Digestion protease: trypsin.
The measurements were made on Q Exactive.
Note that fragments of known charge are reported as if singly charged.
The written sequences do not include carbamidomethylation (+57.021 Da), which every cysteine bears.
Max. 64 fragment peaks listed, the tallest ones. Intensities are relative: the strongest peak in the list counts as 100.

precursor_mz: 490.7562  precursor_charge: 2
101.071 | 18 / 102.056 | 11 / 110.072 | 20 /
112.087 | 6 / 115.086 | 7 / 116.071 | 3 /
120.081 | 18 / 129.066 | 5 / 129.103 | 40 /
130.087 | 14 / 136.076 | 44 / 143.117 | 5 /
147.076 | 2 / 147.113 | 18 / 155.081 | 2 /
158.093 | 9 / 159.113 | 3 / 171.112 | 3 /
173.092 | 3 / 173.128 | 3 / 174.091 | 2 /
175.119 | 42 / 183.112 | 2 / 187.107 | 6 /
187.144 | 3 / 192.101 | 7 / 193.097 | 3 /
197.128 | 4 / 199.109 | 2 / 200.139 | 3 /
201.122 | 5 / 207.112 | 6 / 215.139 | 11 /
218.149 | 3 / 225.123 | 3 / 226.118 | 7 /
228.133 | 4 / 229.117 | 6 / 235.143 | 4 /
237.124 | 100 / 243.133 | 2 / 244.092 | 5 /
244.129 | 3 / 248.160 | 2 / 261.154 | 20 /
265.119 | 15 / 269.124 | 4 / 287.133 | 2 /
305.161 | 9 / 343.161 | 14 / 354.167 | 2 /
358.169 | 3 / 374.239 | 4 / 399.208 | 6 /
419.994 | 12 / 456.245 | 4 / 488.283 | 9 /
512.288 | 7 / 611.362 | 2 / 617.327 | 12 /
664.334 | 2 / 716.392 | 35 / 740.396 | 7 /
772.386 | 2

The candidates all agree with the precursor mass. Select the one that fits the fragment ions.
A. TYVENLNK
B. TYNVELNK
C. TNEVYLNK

TYVENLNK, candidate A.

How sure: 0.99
Peak annotations:
102.06	immonium E
129.10	y1-H2O
130.09	y1-NH3
136.08	immonium Y
147.11	y1
200.14	int NL-CO
201.12	int VE-CO
228.13	int NL
229.12	int VE
237.12	a2
244.09	int EN
244.13	y2-NH3
261.15	y2
265.12	b2
343.16	int VEN
374.24	y3
456.25	int VENL
488.28	y4
617.33	y5
716.39	y6